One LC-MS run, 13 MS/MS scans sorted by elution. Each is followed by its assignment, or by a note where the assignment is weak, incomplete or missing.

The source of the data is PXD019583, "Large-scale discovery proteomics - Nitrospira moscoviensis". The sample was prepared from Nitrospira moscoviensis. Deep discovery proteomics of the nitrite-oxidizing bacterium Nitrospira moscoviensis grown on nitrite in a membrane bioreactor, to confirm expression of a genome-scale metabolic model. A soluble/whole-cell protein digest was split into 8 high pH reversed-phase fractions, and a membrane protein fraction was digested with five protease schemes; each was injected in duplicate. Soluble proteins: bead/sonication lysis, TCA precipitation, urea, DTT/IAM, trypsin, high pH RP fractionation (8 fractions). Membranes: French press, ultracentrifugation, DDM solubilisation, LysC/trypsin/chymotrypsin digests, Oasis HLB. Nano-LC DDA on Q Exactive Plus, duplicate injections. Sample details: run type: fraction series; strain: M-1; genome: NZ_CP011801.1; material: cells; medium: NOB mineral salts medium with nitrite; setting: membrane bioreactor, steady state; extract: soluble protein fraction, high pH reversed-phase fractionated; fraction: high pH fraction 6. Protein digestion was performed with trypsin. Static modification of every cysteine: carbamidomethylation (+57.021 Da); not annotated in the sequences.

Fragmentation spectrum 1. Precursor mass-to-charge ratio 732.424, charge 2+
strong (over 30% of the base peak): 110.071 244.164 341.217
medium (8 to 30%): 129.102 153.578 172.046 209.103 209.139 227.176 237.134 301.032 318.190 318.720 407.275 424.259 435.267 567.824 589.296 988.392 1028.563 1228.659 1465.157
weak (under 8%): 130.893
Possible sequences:
1) LLAHPYLSQVPPK as its M+1 isotope - leaning
Fragment ions: 110.071 is H immonium, 129.102 is y1-H2O, 209.103 is int. AH, 227.176 is b2, 244.164 is y2, 341.217 is y3, 407.275 is a4, 435.267 is b4, 589.296 is int. PYLSQ, 1028.563 is y9

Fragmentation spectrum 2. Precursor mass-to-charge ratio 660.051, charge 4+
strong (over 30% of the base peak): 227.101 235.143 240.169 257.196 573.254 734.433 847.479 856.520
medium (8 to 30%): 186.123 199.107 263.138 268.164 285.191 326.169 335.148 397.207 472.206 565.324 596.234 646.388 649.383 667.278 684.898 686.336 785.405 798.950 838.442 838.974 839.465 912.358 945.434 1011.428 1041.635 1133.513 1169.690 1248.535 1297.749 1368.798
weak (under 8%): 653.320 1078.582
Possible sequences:
1) YVGSDQHAAMNVLDSTCVITHCR as its M+3 isotope - fairly confident
Fragment ions: 235.143 is a2, 263.138 is b2, 335.148 is y2, 472.206 is y3, 573.254 is y4, 686.336 is y5, 785.405 is y6, 945.434 is y7, 1133.513 is y9, 1248.535 is y10

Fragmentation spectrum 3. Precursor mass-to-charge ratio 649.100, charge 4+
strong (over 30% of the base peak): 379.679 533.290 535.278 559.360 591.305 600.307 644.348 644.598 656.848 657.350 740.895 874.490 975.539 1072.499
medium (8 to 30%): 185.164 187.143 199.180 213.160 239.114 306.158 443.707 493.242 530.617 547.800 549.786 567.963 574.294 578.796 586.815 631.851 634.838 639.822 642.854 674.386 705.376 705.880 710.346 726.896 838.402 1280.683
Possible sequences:
1) RRGSEGDQVLTIPAHTSLDLGTLR as its M+1 isotope - confident
Fragment ions: 185.164 is int. VL-CO, 213.160 is int. VL, 239.114 is int. HT, 379.679 is b7²⁺, 443.707 is b8²⁺, 493.242 is b9²⁺, 547.800 is y10-H2O²⁺, 549.786 is b10²⁺, 559.360 is y5, 591.305 is b11-H2O²⁺, 600.307 is b11²⁺, 631.851 is y12-H2O²⁺, 644.348 is p-H2O⁴⁺, 644.598 is p-NH3⁴⁺, 656.848 is b12²⁺, 657.350 is y6-NH3, 674.386 is y6, 705.376 is b13²⁺, 705.880 is b13²⁺ M+1, 740.895 is b14²⁺, 874.490 is y8, 975.539 is y9, 1280.683 is y12

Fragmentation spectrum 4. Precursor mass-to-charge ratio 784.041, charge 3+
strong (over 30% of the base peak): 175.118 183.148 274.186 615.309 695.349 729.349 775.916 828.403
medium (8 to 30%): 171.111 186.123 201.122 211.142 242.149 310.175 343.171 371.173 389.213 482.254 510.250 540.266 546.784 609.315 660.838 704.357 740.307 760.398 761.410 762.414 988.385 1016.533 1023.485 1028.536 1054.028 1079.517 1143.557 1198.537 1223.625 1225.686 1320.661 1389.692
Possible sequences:
1) GLAMHVDELGKPLCPCNFYK as its M+1 isotope - fairly confident
Fragment ions: 171.111 is b2, 242.149 is b3, 310.175 is y2, 482.254 is a5, 510.250 is b5, 609.315 is b6, 988.385 is y7, 1023.485 is b10, 1198.537 is y9

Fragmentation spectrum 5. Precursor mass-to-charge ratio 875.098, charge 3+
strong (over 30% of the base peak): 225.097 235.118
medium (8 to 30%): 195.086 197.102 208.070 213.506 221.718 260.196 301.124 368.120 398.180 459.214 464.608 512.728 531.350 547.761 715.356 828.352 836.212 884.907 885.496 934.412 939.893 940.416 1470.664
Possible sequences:
1) SHPHYVFAHGDICDQNLVASLLK as its M+2 isotope - tentative
Fragment ions: 197.102 is a2, 225.097 is b2, 260.196 is y2, 398.180 is int. PHY, 459.214 is b4, 531.350 is y5, 715.356 is int. PHYVFA, 939.893 is b16²⁺

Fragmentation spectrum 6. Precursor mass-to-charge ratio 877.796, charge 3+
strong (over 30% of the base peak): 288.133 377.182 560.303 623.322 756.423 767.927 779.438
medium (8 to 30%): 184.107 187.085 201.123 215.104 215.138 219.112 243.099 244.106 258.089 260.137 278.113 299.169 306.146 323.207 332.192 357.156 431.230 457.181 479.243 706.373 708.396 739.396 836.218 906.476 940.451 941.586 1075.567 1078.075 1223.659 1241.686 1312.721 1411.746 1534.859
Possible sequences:
1) GTFAVTIEYNPPKGTNIAPVLDNAK as its M+1 isotope - fairly confident
Fragment ions: 201.123 is y2-NH3, 215.138 is int. TI, 219.112 is int. FA, 278.113 is int. YN, 288.133 is b3-H2O, 299.169 is int. NIA, 306.146 is b3, 323.207 is int. PPK, 332.192 is y3, 377.182 is b4, 560.303 is y5, 739.396 is y7-NH3, 756.423 is y7, 767.927 is y15²⁺, 906.476 is y17²⁺, 1078.075 is y20²⁺, 1534.859 is y15

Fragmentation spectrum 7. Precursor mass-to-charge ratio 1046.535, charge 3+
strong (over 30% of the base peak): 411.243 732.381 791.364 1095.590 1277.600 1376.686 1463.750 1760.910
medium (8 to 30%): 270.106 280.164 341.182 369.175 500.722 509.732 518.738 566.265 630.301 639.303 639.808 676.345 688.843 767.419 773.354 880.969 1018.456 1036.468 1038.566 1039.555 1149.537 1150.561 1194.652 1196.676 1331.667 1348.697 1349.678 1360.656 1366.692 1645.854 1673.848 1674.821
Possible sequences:
1) QYRVEN(deam)GSTIQVPSLPGDVGGTIQLDHVR as its M+1 isotope - fairly confident
Fragment ions: 270.106 is int. PGD, 369.175 is int. PGDV, 411.243 is y3, 509.732 is b9-H2O²⁺, 518.738 is b9²⁺, 566.265 is b10-H2O²⁺, 630.301 is b11-H2O²⁺, 639.303 is b11²⁺, 639.808 is b11²⁺ M+1, 676.345 is b5, 688.843 is b12²⁺, 732.381 is y14²⁺, 767.419 is y6, 773.354 is b6-H2O, 791.364 is b6, 880.969 is y17²⁺, 1018.456 is b9-H2O, 1036.468 is b9, 1038.566 is y9, 1095.590 is y10, 1149.537 is b10, 1194.652 is y11, 1277.600 is b11, 1348.697 is y13-H2O, 1349.678 is y13-NH3, 1366.692 is y13, 1376.686 is b12, 1463.750 is y14, 1645.854 is y16-H2O, 1673.848 is b15, 1760.910 is y17

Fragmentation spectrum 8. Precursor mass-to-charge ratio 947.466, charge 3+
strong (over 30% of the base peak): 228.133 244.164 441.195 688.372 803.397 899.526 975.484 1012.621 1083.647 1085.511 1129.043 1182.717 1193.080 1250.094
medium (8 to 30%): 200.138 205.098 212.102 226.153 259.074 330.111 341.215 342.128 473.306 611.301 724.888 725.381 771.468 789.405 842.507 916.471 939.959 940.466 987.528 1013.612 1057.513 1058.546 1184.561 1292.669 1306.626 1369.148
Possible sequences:
1) LNLNQSGYATAEERPTYEAIMAQLR as its M+1 isotope - fairly confident
Fragment ions: 200.138 is a2, 228.133 is b2, 341.215 is b3, 724.888 is y12²⁺, 789.405 is y13²⁺, 939.959 is y16²⁺, 940.466 is y16²⁺ M+1, 975.484 is y17²⁺, 1129.043 is y20²⁺, 1184.561 is y21-NH3²⁺, 1193.080 is y21²⁺, 1250.094 is y22²⁺, 1292.669 is y11, 1306.626 is y23²⁺

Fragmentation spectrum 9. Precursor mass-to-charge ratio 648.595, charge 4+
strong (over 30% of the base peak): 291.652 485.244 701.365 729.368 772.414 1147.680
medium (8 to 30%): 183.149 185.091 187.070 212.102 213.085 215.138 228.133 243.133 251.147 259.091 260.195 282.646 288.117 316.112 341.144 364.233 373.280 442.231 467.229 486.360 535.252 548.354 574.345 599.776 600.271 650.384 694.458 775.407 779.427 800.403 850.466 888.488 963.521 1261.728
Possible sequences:
1) RSPSGPFATGEELNPDQIAHLILK as its M+1 isotope - fairly confident
Fragment ions: 185.091 is int. SP, 187.070 is int. GE, 212.102 is int. NP, 213.085 is int. PD, 215.138 is int. EL-CO, 228.133 is int. LN, 243.133 is int. EL, 251.147 is int. HL, 259.091 is int. EE, 260.195 is y2, 282.646 is b6-H2O²⁺, 288.117 is int. TGE, 291.652 is b6²⁺, 316.112 is int. GEE, 341.144 is int. PDQ, 364.233 is int. HLI, 373.280 is y3, 467.229 is b5-H2O, 485.244 is b5, 486.360 is y4, 535.252 is b11-H2O²⁺, 574.345 is y10²⁺, 599.776 is b12-H2O²⁺, 600.271 is b12-NH3²⁺, 694.458 is y6, 729.368 is b7, 800.403 is b8, 1147.680 is y10, 1261.728 is y11

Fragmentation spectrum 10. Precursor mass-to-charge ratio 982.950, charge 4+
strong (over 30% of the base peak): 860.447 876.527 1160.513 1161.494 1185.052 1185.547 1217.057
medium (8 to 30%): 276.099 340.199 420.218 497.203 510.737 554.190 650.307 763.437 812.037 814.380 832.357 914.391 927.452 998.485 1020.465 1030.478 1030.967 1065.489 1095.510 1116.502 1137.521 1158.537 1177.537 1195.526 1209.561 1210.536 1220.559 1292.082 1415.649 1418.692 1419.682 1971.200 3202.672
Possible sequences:
1) FSFDPEKDVMNLAPM(ox)ESGERPDTSPICPITEASSR as its M+2 isotope - leaning
Fragment ions: 420.218 is y4, 497.203 is b4, 510.737 is y9²⁺, 650.307 is y6, 860.447 is y8, 1020.465 is y9, 1030.478 is y19²⁺, 1065.489 is b9, 1185.052 is y22-CH4SO²⁺, 1185.547 is y22-CH4SO²⁺ M+1, 1217.057 is y22²⁺, 1418.692 is y13

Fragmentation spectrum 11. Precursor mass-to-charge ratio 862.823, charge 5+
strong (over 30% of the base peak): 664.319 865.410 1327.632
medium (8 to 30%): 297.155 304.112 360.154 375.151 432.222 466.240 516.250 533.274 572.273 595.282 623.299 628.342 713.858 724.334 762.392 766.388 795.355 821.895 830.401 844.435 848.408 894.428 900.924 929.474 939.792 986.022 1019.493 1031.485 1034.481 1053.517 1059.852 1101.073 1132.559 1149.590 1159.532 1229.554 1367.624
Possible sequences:
1) FGVQTIDSVGQPFDPAAHQAVTQIASDTVPAQHVAEEYQR as its M+2 isotope - fairly confident
Fragment ions: 297.155 is int. PAQ, 304.112 is int. SDT, 360.154 is int. PFD, 375.151 is int. ASDT, 432.222 is b4, 466.240 is y3, 516.250 is y8²⁺, 533.274 is b5, 595.282 is y4, 628.342 is b6-H2O, 664.319 is y11²⁺, 713.858 is y12²⁺, 724.334 is y5, 795.355 is y6, 821.895 is y14²⁺, 830.401 is b8-H2O, 848.408 is b8, 865.410 is y15²⁺, 894.428 is y7, 900.924 is y16²⁺, 929.474 is b9-H2O, 939.792 is y26³⁺, 1031.485 is y8, 1132.559 is b11, 1159.532 is y9, 1327.632 is y11

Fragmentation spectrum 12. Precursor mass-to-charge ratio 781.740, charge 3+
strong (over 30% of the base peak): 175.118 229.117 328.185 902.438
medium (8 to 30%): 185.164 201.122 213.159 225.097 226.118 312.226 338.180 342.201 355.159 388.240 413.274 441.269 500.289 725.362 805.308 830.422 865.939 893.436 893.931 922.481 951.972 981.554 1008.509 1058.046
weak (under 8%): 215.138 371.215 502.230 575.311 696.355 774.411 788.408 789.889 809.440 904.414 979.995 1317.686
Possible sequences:
1) VEVLVPQEFMGDVIGNLN(deam)GRR - fairly confident
Fragment ions: 175.118 is y1, 185.164 is int. VL-CO, 201.122 is a2, 213.159 is int. VL, 226.118 is int. PQ, 229.117 is b2, 312.226 is int. VLV, 328.185 is b3, 342.201 is int. EVL, 355.159 is int. PQE, 371.215 is y3-NH3, 388.240 is y3, 413.274 is a4, 441.269 is b4, 500.289 is y9²⁺, 502.230 is int. PQEF, 725.362 is y13²⁺, 789.889 is y14²⁺, 893.436 is y16-H2O²⁺, 893.931 is y16-NH3²⁺, 902.438 is y16²⁺, 951.972 is y17²⁺, 1008.509 is y18²⁺, 1058.046 is y19²⁺

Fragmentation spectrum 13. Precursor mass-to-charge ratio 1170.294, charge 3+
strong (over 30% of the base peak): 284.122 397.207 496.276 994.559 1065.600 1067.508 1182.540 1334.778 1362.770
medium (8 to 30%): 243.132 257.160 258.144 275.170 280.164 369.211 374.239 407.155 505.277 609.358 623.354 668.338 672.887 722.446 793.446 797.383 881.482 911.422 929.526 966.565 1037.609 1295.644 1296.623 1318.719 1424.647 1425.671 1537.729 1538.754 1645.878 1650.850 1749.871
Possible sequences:
1) ATRGPGEVLLAPTVPGEIVIIELDGVNEYMVQK as its M+1 isotope - confident
Fragment ions: 243.132 is int. EI, 257.160 is y2-H2O, 258.144 is y2-NH3, 275.170 is y2, 284.122 is int. PGE, 369.211 is int. APTV, 374.239 is y3, 397.207 is int. PGEI, 407.155 is int. NEY, 496.276 is int. PGEVL, 505.277 is y4, 609.358 is int. PGEVLL, 623.354 is b13-H2O²⁺, 668.338 is y5, 672.887 is b14-H2O²⁺, 797.383 is y6, 881.482 is b9, 911.422 is y7, 929.526 is b19²⁺, 966.565 is a10, 994.559 is b10, 1037.609 is a11, 1065.600 is b11, 1067.508 is y9, 1182.540 is y10, 1295.644 is y11, 1334.778 is a14, 1362.770 is b14, 1424.647 is y12, 1537.729 is y13, 1645.878 is b17, 1650.850 is y14